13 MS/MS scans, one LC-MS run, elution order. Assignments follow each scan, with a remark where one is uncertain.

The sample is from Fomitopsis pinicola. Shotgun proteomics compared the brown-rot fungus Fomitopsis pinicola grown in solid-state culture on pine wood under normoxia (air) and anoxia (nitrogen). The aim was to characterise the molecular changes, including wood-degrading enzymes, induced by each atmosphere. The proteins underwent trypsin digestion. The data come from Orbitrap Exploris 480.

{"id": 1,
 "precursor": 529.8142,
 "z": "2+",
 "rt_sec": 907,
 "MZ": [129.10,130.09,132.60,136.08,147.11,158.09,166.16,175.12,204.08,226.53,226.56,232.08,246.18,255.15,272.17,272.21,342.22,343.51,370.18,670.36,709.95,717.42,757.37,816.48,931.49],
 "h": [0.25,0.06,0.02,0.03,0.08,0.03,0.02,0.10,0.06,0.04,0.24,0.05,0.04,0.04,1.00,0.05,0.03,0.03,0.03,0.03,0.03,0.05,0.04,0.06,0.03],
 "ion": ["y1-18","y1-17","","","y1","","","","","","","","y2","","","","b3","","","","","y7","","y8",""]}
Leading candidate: KNVALESAVK - 0.90
Error: +0.6 ppm | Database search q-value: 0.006

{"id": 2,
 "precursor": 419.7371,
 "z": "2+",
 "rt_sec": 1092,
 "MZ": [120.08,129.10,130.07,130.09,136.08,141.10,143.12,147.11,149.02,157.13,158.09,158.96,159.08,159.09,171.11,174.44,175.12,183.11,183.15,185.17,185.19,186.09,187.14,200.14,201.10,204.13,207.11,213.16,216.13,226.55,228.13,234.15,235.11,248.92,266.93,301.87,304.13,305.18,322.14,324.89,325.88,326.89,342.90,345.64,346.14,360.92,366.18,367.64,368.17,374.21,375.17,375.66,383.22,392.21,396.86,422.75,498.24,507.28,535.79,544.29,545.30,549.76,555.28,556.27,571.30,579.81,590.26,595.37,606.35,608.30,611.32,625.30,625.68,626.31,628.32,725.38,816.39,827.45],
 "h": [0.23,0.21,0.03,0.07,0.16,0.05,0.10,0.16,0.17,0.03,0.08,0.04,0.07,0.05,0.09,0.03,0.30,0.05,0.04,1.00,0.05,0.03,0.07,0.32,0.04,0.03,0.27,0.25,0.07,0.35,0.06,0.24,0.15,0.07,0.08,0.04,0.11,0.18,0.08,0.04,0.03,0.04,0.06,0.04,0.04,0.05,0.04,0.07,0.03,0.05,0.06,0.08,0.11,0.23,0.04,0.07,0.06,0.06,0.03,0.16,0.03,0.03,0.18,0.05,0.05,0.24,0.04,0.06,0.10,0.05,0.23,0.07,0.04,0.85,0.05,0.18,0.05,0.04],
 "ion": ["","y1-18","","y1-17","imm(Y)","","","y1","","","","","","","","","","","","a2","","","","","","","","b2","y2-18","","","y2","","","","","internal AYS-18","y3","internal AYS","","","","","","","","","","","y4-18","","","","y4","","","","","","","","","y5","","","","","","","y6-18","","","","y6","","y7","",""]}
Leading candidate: LVAYSASK - 0.99
Error: +0.0 ppm | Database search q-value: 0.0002

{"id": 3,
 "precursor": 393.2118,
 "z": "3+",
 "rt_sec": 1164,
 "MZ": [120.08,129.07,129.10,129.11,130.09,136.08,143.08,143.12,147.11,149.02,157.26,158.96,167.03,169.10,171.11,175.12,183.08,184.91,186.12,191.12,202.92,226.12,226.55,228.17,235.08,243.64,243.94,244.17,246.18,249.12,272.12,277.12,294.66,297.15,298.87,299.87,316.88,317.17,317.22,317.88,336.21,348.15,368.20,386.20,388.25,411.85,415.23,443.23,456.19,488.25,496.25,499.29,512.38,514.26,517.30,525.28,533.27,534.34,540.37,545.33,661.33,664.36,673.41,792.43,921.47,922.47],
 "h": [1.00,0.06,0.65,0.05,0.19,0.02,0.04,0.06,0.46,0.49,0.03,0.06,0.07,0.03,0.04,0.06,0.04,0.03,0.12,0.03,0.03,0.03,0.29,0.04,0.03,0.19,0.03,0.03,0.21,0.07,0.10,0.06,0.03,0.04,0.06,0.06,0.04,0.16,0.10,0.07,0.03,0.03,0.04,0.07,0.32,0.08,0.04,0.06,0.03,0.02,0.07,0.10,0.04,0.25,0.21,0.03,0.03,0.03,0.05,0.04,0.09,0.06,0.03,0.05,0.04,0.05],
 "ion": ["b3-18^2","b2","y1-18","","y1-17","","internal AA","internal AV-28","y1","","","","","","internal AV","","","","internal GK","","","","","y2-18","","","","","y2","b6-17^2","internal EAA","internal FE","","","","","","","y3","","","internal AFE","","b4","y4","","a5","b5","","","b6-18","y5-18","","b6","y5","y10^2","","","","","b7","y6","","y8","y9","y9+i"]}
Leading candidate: AGKEGAFEAAVK - 0.99
Error: -0.3 ppm | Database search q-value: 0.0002

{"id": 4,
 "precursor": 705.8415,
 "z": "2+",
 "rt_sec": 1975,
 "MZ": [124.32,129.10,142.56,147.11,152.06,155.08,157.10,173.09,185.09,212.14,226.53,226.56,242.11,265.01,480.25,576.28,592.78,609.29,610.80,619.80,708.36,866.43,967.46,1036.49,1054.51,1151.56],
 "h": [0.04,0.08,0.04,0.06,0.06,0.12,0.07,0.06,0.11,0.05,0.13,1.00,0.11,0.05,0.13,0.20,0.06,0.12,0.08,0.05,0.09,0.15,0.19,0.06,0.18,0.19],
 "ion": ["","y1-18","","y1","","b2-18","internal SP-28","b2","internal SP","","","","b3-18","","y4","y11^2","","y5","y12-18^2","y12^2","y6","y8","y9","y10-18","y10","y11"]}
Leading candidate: ATSPSTSAVEFGEK - 0.99
Error: +0.7 ppm | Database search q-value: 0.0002

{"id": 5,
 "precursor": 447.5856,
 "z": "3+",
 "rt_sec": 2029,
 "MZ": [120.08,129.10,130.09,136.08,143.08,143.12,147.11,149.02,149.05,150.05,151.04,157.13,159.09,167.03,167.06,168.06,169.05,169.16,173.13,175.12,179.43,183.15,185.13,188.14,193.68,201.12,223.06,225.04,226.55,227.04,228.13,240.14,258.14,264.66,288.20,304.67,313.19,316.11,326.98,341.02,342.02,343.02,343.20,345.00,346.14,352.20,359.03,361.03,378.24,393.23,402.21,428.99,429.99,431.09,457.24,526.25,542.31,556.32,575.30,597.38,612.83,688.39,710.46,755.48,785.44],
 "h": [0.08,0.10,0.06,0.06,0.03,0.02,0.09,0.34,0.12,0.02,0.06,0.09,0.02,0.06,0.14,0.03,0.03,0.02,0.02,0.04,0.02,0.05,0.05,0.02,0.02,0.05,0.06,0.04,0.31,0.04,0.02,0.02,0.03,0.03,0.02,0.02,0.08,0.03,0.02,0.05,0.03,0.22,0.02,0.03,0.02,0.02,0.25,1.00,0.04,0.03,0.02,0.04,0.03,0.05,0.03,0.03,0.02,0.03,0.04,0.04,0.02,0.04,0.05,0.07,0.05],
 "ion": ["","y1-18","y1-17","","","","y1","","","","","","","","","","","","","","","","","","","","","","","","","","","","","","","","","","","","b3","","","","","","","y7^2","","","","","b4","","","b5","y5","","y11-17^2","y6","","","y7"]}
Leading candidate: VDKNVPIEDAIK - 0.90
Error: +0.2 ppm | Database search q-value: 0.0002

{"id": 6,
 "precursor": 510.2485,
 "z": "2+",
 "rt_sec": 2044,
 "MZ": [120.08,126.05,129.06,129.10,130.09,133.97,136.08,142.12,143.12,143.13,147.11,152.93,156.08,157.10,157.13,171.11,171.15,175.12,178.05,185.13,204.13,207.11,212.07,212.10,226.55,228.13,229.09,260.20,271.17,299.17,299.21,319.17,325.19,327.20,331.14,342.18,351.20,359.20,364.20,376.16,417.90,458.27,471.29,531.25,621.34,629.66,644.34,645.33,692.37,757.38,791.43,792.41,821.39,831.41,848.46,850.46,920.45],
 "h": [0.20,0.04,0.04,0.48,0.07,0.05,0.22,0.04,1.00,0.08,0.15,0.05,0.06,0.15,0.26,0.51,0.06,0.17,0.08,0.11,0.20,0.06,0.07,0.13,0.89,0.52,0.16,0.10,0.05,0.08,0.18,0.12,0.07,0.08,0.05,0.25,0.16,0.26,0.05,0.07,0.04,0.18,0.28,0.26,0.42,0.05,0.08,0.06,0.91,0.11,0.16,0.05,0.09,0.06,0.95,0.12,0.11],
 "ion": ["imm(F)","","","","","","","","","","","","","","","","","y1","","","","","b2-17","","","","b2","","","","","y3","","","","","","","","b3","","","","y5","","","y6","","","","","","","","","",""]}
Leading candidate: NNFLPDSGR - 0.90
Error: -0.7 ppm | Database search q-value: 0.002
Likely interfering peptide: AVGVAYVPSR [z=2] - 171.11 b2, 228.13 b3, 327.20 b4, 359.20 y3, 458.27 y4, 621.34 y5, 692.37 y6, 848.46 y8

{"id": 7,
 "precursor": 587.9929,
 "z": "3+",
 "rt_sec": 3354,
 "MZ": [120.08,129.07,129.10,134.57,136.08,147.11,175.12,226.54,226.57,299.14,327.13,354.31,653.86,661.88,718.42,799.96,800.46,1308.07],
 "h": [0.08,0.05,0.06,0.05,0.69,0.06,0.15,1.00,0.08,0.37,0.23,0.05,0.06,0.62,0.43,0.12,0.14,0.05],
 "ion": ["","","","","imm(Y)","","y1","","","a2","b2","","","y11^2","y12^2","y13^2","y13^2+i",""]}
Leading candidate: YYLPSRLETLTIHR - 0.90
Error: -0.3 ppm | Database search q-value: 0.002

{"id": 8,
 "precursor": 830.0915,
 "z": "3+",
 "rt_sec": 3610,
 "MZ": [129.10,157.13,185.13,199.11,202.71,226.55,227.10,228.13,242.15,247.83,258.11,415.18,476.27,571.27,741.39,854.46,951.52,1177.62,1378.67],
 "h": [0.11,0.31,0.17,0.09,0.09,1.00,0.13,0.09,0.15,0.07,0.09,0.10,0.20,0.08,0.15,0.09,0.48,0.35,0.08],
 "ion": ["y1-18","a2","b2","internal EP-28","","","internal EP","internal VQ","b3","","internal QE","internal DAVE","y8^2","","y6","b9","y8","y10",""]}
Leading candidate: ALGVDAVEVQEAEPEPITNEHIK - 0.90
Error: +1.4 ppm | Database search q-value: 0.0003

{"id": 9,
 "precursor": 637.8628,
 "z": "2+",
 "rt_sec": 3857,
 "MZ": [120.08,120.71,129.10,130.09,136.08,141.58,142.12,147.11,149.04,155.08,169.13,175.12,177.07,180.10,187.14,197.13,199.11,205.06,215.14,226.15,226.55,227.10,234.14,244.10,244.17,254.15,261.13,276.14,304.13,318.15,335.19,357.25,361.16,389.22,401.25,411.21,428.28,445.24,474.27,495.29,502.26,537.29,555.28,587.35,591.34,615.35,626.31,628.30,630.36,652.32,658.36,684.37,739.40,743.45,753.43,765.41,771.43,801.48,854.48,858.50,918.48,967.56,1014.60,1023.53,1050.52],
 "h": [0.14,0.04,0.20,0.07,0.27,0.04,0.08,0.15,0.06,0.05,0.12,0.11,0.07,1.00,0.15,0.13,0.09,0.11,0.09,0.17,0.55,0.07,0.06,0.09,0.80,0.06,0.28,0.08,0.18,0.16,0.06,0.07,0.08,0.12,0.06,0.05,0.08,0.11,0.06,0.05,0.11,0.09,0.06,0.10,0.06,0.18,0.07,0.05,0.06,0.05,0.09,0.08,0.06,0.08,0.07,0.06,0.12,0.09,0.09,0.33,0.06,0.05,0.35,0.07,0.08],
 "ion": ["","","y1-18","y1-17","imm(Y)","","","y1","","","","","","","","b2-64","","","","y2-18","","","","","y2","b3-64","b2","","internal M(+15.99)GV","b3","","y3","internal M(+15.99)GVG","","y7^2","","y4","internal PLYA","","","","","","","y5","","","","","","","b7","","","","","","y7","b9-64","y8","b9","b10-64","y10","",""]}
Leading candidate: IM(+15.99)GVGPLYAIPK - 0.99
Error: +0.5 ppm | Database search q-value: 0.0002
Likely interfering peptide: LTPEQASYHFLAGYTSK [z=3] - 215.14 b2, 234.14 y2, 335.19 y3, 626.31 y6, 739.40 y7, 1023.53 y9

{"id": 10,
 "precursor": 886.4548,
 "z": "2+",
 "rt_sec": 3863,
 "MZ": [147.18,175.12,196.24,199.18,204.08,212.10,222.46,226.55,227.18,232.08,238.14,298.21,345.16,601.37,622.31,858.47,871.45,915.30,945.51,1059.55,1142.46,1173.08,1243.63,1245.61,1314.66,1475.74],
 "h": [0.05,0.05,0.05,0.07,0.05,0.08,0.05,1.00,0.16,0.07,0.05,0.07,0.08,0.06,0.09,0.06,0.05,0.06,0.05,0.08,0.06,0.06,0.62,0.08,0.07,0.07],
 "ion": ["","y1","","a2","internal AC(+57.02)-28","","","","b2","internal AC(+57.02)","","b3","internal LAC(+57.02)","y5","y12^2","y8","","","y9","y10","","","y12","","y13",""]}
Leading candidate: ILAC(+57.02)APSNSAADLLAER - 0.65 / ILAC(+57.02)APSNSAADILAER - 0.30

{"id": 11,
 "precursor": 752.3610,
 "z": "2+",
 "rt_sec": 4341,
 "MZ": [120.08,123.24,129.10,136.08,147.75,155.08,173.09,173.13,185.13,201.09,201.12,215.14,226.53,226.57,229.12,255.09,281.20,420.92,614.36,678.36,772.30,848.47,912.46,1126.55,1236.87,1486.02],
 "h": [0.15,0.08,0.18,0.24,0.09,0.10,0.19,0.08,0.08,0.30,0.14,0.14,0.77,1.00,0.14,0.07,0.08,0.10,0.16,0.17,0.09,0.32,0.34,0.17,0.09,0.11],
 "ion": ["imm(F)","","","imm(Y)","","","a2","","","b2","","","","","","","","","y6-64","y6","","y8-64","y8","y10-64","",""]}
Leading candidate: EALDYSFSGVM(+15.99)LR - 0.90
Error: -0.1 ppm | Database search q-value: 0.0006

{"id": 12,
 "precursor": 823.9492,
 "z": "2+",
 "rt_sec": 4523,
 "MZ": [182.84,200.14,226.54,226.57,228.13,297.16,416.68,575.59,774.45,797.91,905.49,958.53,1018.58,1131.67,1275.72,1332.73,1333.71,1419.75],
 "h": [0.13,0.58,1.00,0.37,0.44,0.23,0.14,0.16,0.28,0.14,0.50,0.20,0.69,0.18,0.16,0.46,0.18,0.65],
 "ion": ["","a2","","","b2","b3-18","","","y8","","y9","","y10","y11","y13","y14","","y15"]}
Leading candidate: NLSGGSIIMTASVAGLR - 0.90
Error: +1.0 ppm | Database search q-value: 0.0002

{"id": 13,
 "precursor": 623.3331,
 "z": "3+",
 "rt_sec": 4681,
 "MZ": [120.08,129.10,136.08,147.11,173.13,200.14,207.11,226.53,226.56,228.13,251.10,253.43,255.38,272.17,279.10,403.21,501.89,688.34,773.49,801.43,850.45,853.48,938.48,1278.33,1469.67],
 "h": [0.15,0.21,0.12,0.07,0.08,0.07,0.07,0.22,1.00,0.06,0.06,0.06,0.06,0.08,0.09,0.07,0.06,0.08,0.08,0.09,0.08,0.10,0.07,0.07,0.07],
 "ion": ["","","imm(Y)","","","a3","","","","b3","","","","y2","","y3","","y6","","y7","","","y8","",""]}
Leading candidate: GGIAYLVQQHLGLDMPR - 0.90
Error: +0.0 ppm | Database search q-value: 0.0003